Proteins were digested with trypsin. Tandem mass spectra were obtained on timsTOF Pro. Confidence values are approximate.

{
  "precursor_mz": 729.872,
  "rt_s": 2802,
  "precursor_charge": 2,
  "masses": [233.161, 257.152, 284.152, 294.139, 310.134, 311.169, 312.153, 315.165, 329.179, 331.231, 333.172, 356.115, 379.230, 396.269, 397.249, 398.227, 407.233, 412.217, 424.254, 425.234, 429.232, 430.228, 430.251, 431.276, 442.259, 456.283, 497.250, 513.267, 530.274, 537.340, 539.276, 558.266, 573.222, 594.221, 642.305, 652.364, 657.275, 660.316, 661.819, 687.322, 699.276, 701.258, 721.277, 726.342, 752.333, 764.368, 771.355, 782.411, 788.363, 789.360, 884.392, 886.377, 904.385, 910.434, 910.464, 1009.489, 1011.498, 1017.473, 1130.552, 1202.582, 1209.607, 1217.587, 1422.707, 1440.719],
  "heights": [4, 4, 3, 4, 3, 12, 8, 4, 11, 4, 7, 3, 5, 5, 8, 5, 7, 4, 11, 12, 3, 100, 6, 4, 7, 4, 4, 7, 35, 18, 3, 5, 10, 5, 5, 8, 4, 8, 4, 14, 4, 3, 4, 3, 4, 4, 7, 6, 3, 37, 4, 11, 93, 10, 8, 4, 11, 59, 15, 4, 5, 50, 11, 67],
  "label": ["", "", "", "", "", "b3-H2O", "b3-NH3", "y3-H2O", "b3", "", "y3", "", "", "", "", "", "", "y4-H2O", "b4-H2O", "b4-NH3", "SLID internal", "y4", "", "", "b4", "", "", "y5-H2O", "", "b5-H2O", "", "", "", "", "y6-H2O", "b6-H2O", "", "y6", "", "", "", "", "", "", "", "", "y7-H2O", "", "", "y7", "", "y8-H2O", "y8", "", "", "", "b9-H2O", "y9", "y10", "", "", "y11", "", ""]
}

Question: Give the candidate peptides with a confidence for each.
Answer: QISLIDEETPEGK, probability 0.99

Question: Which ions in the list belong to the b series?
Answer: b3 and b4.

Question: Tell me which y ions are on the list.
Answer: y3, y4, y6, y7, y8, y9, y10 and y11.

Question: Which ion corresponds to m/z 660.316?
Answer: m/z 660.316 corresponds to y6, i.e. the last 6 residues (ETPEGK), charge 1+.

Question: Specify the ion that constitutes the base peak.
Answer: The signal at m/z 430.228 corresponds to y4, namely the last 4 residues (PEGK), charge 1+.